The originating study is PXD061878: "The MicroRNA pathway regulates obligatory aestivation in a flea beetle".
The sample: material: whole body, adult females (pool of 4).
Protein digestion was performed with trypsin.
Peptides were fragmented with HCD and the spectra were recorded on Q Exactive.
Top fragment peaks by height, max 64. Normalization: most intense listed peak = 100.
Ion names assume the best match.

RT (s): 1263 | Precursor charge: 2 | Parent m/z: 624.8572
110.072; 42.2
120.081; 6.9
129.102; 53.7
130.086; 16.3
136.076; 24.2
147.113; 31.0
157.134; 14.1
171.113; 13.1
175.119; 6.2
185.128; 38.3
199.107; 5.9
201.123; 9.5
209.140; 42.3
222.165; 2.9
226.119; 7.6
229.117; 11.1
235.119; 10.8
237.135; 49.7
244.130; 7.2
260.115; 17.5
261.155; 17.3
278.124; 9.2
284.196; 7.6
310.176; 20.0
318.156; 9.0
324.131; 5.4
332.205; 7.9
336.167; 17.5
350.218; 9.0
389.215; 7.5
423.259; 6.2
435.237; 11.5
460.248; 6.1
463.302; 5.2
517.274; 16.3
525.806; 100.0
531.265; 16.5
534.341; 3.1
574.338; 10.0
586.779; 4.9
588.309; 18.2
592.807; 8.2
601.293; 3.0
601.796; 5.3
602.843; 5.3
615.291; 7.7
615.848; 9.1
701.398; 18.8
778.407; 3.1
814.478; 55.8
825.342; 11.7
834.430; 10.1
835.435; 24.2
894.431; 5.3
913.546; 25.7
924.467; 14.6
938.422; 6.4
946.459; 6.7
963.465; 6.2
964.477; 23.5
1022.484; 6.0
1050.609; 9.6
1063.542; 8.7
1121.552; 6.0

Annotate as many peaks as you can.
147.113,y(1)
261.155,y(2)
389.215,y(4)
460.248,y(5)
517.274,y(6)
588.309,y(7)
701.398,y(8)
814.478,y(9)
913.546,y(10)
1050.609,y(11)
525.806,y(11)++
574.338,y(12)++
199.107,b(2)
336.167,b(3)
435.237,b(4)
129.102,y(1)-H2O
130.086,y(1)-NH3
244.130,y(2)-NH3
318.156,b(3)-H2O
171.113,a(2)
615.848,precursor-H2O++
157.134,internal-LA-CO
185.128,internal-LA
209.140,internal-HV-CO
235.119,internal-PH
237.135,internal-HV
350.218,internal-HVL
463.302,internal-HVLL
110.072,H immonium

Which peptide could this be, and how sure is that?
TPHVLLAGAGANK (99%)

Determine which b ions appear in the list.
b2, b3 and b4.